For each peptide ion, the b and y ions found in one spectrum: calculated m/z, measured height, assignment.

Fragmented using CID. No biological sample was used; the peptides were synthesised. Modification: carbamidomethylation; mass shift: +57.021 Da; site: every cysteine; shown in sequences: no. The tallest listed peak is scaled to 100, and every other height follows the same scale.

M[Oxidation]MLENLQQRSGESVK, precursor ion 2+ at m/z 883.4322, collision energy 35
<pre>
(246.181,0.52) = y2+
(279.083,8.73) = b2+
(333.213,54.20) = y3+
(392.167,27.47) = b3+
(462.256,19.02) = y4+
(509.767,3.97) = y9++
(519.277,21.18) = y5+
(521.210,16.87) = b4+
(566.309,9.45) = y10++
(606.309,43.07) = y6+
(623.331,82.91) = y11++
(624.297,19.91) = b10++
(635.253,8.97) = b5+
(652.808,7.56) = b11++
(687.852,30.30) = y12++
(717.329,36.50) = b12++
(744.394,100.00) = y13++
(748.337,31.37) = b6+
(760.845,27.54) = b13++
(762.410,65.43) = y7+
(809.914,25.15) = y14++
(810.379,39.06) = b14++
(876.395,6.15) = b7+
(890.469,24.19) = y8+
(1004.454,11.30) = b8+
(1018.528,52.88) = y9+
(1131.612,30.40) = y10+
(1160.555,29.96) = b9+
(1245.655,76.22) = y11+
(1247.587,24.26) = b10+
(1304.609,9.80) = b11+
(1374.697,33.98) = y12+
(1433.651,59.23) = b12+
(1487.781,12.99) = y13+
(1520.683,14.54) = b13+
(1618.822,0.70) = y14+
(1619.752,25.95) = b14+
</pre>

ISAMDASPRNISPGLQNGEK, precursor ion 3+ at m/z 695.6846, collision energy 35
<pre>
(201.123,0.99) = b2+
(224.114,0.23) = y4++
(272.160,5.57) = b3+
(276.155,1.05) = y2+
(288.143,1.25) = y5++
(333.177,2.70) = y3+
(373.196,1.76) = y7++
(403.201,3.90) = b4+
(421.722,26.17) = y8++
(447.220,4.49) = y4+
(465.229,7.93) = b9++
(465.238,7.93) = y9++
(518.228,7.87) = b5+
(521.780,2.07) = y10++
(522.251,7.43) = b10++
(575.278,4.76) = y5+
(578.793,19.24) = b11++
(578.801,19.24) = y11++
(589.265,9.42) = b6+
(622.309,27.61) = b12++
(656.852,6.02) = y12++
(676.297,27.88) = b7+
(688.362,4.15) = y6+
(699.346,0.26) = b14++
(705.378,33.13) = y13++
(745.384,5.85) = y7+
(748.894,24.29) = y14++
(755.888,2.24) = b15++
(773.350,3.16) = b8+
(784.413,33.37) = y15++
(842.437,100.00) = y8+
(905.449,2.88) = b18++
(907.447,38.45) = y17++
(929.451,27.15) = b9+
(929.469,27.15) = y9+
(942.965,84.47) = y18++
(969.971,3.11) = b19++
(986.481,51.27) = y19++
(1042.553,1.78) = y10+
(1043.494,6.73) = b10+
(1156.578,5.22) = b11+
(1156.596,5.22) = y11+
(1243.610,11.93) = b12+
(1397.684,0.15) = b14+
</pre>

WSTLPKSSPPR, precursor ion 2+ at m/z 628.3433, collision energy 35
<pre>
(175.119,0.09) = y1+
(272.148,0.51) = y5++
(272.172,0.51) = y2+
(274.119,5.29) = b2+
(336.195,0.90) = y6++
(357.203,21.75) = b6++
(369.224,6.99) = y3+
(375.166,7.54) = b3+
(384.722,15.39) = y7++
(441.264,4.58) = y8++
(444.235,1.34) = b8++
(456.257,8.77) = y4+
(488.250,3.30) = b4+
(491.788,14.88) = y9++
(535.304,10.08) = y10++
(541.287,0.74) = b10++
(543.289,12.95) = y5+
(585.303,2.47) = b5+
(671.383,3.99) = y6+
(713.398,0.94) = b6+
(768.436,100.00) = y7+
(800.430,1.70) = b7+
(881.520,7.51) = y8+
(887.462,5.12) = b8+
(982.568,9.90) = y9+
(984.515,0.54) = b9+
(1069.600,2.81) = y10+
(1081.568,4.47) = b10+
</pre>

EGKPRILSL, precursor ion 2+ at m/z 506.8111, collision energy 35
<pre>
(187.071,0.26) = b2+
(206.613,0.16) = b4++
(219.134,29.61) = y2+
(301.205,0.07) = y5++
(315.166,9.00) = b3+
(332.218,6.38) = y3+
(341.206,0.53) = b6++
(397.748,5.21) = b7++
(412.219,0.79) = b4+
(413.779,15.76) = y7++
(441.264,35.72) = b8++
(442.290,45.29) = y8++
(445.302,1.95) = y4+
(568.320,1.89) = b5+
(601.403,5.38) = y5+
(681.404,3.56) = b6+
(698.456,100.00) = y6+
(794.488,11.41) = b7+
(826.551,1.10) = y7+
(881.520,5.11) = b8+
(883.572,0.42) = y8+
</pre>

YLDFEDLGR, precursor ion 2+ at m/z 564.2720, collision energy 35
<pre>
(175.119,1.91) = y1+
(232.140,3.89) = y2+
(277.155,20.39) = b2+
(295.151,0.04) = y5++
(345.224,5.15) = y3+
(368.685,0.08) = y6++
(392.182,15.43) = b3+
(426.198,1.70) = y7++
(460.251,9.44) = y4+
(482.740,1.30) = y8++
(539.250,4.59) = b4+
(589.294,15.10) = y5+
(668.293,4.30) = b5+
(736.362,20.45) = y6+
(783.320,3.53) = b6+
(851.389,100.00) = y7+
(896.404,2.50) = b7+
(953.425,1.23) = b8+
(964.473,3.53) = y8+
</pre>

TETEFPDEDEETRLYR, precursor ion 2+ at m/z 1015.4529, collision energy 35
<pre>
(332.145,1.03) = b3+
(338.182,1.32) = y2+
(451.266,4.60) = y3+
(461.188,3.81) = b4+
(541.267,4.96) = y8++
(605.789,47.83) = y9++
(607.367,1.97) = y4+
(608.256,7.16) = b5+
(663.302,5.89) = y10++
(705.309,1.44) = b6+
(708.415,17.07) = y5+
(711.828,24.45) = y11++
(785.363,83.40) = y12++
(790.323,0.85) = b13++
(820.336,7.59) = b7+
(837.458,11.41) = y6+
(849.884,6.03) = y13++
(900.408,100.00) = y14++
(928.397,1.57) = b15++
(949.379,12.03) = b8+
(964.929,3.50) = y15++
(966.500,55.57) = y7+
(1064.406,12.19) = b9+
(1081.527,9.64) = y8+
(1193.448,12.21) = b10+
(1210.570,32.59) = y9+
(1322.491,2.07) = b11+
(1325.597,1.89) = y10+
(1422.650,6.77) = y11+
(1423.538,3.13) = b12+
(1569.718,0.82) = y12+
(1579.639,4.17) = b13+
(1692.724,1.73) = b14+
(1698.761,0.27) = y13+
(1799.808,0.35) = y14+
(1855.787,6.99) = b15+
</pre>